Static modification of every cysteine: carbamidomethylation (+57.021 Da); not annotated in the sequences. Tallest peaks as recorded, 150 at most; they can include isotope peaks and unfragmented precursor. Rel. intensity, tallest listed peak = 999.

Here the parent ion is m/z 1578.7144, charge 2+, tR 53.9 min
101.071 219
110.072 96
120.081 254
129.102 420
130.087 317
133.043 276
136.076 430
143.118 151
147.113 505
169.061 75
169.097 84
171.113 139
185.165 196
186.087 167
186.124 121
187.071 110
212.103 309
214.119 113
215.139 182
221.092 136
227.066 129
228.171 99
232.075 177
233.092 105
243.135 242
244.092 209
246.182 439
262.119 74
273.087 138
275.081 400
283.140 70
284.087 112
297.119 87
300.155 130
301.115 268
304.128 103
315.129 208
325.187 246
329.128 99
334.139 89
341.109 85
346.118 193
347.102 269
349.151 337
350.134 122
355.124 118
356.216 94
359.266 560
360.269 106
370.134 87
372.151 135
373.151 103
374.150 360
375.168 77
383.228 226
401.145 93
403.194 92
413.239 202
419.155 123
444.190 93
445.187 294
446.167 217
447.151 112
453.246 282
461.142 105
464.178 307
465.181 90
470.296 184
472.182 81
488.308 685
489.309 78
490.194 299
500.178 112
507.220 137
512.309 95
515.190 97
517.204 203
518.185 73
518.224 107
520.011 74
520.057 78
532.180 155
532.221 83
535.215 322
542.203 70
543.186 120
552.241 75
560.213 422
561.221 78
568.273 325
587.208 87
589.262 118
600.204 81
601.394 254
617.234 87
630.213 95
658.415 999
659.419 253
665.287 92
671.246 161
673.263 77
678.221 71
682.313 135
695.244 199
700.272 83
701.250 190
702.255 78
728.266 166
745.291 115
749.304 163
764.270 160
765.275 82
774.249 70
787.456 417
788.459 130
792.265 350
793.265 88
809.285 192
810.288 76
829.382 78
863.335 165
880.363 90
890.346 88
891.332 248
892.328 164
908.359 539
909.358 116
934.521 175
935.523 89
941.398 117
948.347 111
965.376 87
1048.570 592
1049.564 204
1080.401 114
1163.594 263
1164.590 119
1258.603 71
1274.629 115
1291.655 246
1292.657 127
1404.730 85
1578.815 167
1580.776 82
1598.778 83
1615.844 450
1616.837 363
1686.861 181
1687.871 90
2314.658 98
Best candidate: YGQDACNVGDEGGFAPNIQDNFEGLELVK, 99%
Calculated mass: 3155.4142 Da; Error: +0.0 ppm; Share of listed intensity explained: 73%; Bonds covered: 23 of 28; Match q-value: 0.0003; Residues whose order the peaks leave open: Y1-G2, E11-F14, P16-N17
Marked peaks: 101.071 imm Q, 120.081 imm F, 129.102 y1-H2O, 130.087 y1-NH3, 133.043 imm C(cam), 136.076 imm Y, 143.118 int GL-CO, 147.113 y1, 169.097 int AP, 171.113 int GL, 186.087 int GQ, 186.124 int NV-CO, 187.071 int DA, 212.103 int PN, 214.119 int NV, 215.139 int LE-CO, 221.092 b2, 228.171 y2-H2O, 232.075 int AC, 243.135 int LE, 244.092 int QD, 246.182 y2, 262.119 int NF, 275.081 int CN, 283.140 int APN, 300.155 int EGL, 301.115 int GQD, 315.129 int QDA, 325.187 int PNI, 334.139 int FEG, 346.118 int ACN, 347.102 int DAC, 349.151 b3, 356.216 int LEL, 359.266 y3, 360.269 y3 M+1, 372.151 int GQDA, 374.150 int CNV, 413.239 int GLEL, 445.187 int ACNV, 446.167 b4-H2O, 447.151 b4-NH3, 453.246 int PNIQ, 461.142 int DACN, 464.178 b4, 465.181 b4 M+1, 470.296 y4-H2O, 488.308 y4, 489.309 y4 M+1, 507.220 a5, 517.204 b5-H2O, 518.185 b5-NH3, 535.215 b5, 568.273 int PNIQD, 601.394 y5, 658.415 y6, 659.419 y6 M+1, 678.221 b6-NH3, 682.313 int PNIQDN, 695.244 b6, 787.456 y7, 788.459 y7 M+1, 792.265 b7-NH3, 793.265 b7-NH3 M+1, 809.285 b7, 810.288 b7 M+1, 880.363 a8, 890.346 b8-H2O, 891.332 b8-NH3, 892.328 b8-NH3 M+1, 908.359 b8, 909.358 b8 M+1, 934.521 y8, 935.523 y8 M+1, 948.347 b9-NH3, 965.376 b9, 1048.570 y9, 1080.401 b10, 1163.594 y10, 1164.590 y10 M+1, 1274.629 y11-NH3, 1291.655 y11, 1292.657 y11 M+1, 1404.730 y12, 1615.844 y14, 1616.837 y14 M+1, 1686.861 y15, 1687.871 y15 M+1

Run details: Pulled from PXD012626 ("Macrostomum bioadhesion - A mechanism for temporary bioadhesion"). In terms of species, the sample is from Macrostomum lignano. Recorded for this sample: strain: DV1. Enzyme used for proteolysis: trypsin. Recorded with HCD fragmentation (instrument: Q Exactive).